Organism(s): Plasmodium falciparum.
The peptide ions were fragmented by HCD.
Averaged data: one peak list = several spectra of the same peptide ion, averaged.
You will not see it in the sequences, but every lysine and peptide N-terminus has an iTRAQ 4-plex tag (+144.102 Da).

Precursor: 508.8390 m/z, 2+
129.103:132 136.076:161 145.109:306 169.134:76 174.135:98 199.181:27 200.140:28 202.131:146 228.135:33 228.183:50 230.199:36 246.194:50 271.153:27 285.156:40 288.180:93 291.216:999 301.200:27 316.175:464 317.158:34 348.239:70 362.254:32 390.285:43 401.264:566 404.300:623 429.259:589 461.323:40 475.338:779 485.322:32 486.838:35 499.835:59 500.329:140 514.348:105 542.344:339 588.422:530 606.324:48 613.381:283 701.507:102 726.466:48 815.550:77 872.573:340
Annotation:
  291.216 y1 +K
  404.300 y2 +L
  475.338 y3 +A
  588.422 y4 +L
  701.507 y5 +L
  815.550 y6 +N
  202.131 b1 +G
  316.175 b2 +N
  429.259 b3 +L
  542.344 b4 +L
  613.381 b5 +A
  726.466 b6 +L
  174.135 a1
  288.180 a2
  401.264 a3
  514.348 a4
  499.835 prec-H2O^2+
  500.329 prec-NH3^2+
  200.140 NL-CO internal
  228.135 NL internal
  145.109 cleaved tag
Shortlist:
1) GNLLALK - almost certain
Modified residues: only the fixed ones; Matched intensity: 83%; Cleavages seen: 6 of 6; Order not shown by the fragments: none